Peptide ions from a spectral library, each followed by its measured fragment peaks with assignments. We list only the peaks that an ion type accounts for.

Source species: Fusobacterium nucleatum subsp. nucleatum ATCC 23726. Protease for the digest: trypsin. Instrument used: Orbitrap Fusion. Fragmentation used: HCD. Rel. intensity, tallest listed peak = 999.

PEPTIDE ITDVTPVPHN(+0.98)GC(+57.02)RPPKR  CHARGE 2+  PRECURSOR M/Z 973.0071
175.119 473 y1
187.145 36 a2
201.123 45 int. VT
207.124 68 int. PH-CO
215.139 77 b2
226.157 43 int. PK
235.119 145 int. PH
298.176 50 int. VTP
312.156 115 b3-H2O
316.150 83 int. TDV
330.167 247 b3
350.147 264 int. PHN(+0.98)
417.199 49 int. TDVT
480.294 53 y4-NH3
484.741 62 y8-NH3^2
493.254 239 y8^2
497.320 468 y4
512.271 63 b5-H2O
530.282 120 b5
546.269 153 int. PVPHN(+0.98)
601.797 109 y10-NH3^2
609.325 53 b6-H2O
610.312 278 y10^2
699.862 107 y12-NH3^2
708.375 183 y12^2
726.406 97 b7
749.898 66 y13-H2O^2
758.894 77 y13^2
759.394 82 y13^2 M+1
799.424 73 y14-H2O^2
799.922 121 y14-NH3^2
808.430 450 y14^2
853.448 245 y7-NH3
865.947 60 y15^2
870.474 999 y7
960.515 136 b9
964.004 376 prec-H2O^2
964.503 561 prec-NH3^2
968.482 235 y8-NH3
985.502 252 y8
1075.542 452 b10
1202.587 189 y10-NH3
1219.622 67 y10
1398.701 101 y12-NH3
1448.696 96 b13
1770.905 83 b16
1771.912 102 b16 M+1
Assignment confidence: almost certain

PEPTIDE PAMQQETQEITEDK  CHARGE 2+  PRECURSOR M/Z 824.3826
141.102 408 a2
147.113 414 y1
169.097 999 b2
244.130 65 y2-H2O
262.140 491 y2
300.138 237 b3
341.147 104 int. QET-H2O
346.125 101 int. TED
359.157 115 int. QET
373.173 185 y3-H2O
391.184 162 y3
428.198 210 b4
474.221 66 y4-H2O
488.200 64 int. ETQE
492.232 661 y4
556.256 116 b5
605.316 286 y5
665.813 86 y11-H2O^2
685.300 106 b6
734.359 197 y6
768.337 62 b7-H2O
786.349 63 b7
845.388 76 y7-NH3
862.417 105 y7
963.467 255 y8
1043.453 104 b9
1092.508 180 y9
1203.545 144 y10-NH3
1220.570 210 y10
1331.604 143 y11-NH3
Assignment confidence: almost certain